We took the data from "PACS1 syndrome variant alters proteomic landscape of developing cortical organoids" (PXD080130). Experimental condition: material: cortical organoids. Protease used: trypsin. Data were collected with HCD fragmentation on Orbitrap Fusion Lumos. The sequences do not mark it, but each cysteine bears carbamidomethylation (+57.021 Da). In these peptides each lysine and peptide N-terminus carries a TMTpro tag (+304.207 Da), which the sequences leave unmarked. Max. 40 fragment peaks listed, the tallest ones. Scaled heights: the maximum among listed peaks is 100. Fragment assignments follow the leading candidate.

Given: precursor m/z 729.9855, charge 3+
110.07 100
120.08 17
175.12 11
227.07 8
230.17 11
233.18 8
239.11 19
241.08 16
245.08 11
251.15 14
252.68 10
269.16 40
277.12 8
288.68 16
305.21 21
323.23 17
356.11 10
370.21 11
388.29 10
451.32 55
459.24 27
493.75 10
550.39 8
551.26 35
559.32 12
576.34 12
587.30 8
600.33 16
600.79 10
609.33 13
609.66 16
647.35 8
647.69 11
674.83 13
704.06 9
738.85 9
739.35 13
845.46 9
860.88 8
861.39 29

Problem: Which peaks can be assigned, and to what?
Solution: imm H (110.07), y2 (269.16), b7-H3PO4++ (551.26), b5++ (459.24), cleaved tag (305.21), TH internal (239.11), imm F (120.08), b2++ (288.68), y2-H2O (251.15), b10-H3PO4++ iso1 (739.35), b2-NH3 (559.32), b2 (576.34), ED internal (245.08), y3 (370.21), b8-H3PO4++ (600.79), b6-H3PO4++ (493.75), b10-H3PO4++ (738.85), b12-H3PO4++ (860.88), ED-H2O internal (227.07), FE internal (277.12)

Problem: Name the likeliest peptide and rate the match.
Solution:
* RDPEDS[Phospho]DVFEEDTHL | 99%

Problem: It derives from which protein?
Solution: Podocalyxin-like protein 2 (PODXL2, Q9NZ53), residues 591 to 605.

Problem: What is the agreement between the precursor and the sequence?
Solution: Calculated m/z: 729.9849; error: +0.8 ppm.

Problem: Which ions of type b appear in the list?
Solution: b2 and b5.

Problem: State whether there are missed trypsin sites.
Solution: Total missed: 1 (after R1).